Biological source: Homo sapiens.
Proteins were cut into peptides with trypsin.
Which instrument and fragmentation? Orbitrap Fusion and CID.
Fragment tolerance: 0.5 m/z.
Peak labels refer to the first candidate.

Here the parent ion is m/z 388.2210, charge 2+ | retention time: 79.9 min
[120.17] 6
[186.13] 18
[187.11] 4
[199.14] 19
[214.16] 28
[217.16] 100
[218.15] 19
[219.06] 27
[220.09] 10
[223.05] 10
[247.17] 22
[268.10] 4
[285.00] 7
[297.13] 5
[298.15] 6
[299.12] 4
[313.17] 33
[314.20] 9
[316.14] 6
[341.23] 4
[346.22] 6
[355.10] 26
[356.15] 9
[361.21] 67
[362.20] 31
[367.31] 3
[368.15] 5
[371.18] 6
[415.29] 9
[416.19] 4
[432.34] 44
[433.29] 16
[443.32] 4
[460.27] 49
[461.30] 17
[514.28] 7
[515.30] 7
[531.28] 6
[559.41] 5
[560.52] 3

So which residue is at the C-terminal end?
It is threonine (T).

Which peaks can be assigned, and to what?
  217.16 y2
  361.21 b3
  460.27 b4
  219.06 a2
  247.17 b2
  199.14 y2-18
  461.30 b4 isotope
  415.29 y4
  316.14 y3
  298.15 y3-18
  559.41 b5
  443.32 b4-17
  416.19 y4 isotope

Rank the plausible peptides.
FVNVVPT [0.98]

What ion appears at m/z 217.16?
The peak at m/z 217.16 is y2: the last 2 residues (PT), charge 1+.

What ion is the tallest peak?
What appears at m/z 217.16 is y2, namely the last 2 residues (PT), charge 1+.

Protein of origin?
Ubiquitin-like FUBI-ribosomal protein eS30 fusion protein (FAU, P62861), residues 116 to 122.

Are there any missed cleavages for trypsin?
Missed sites: 0.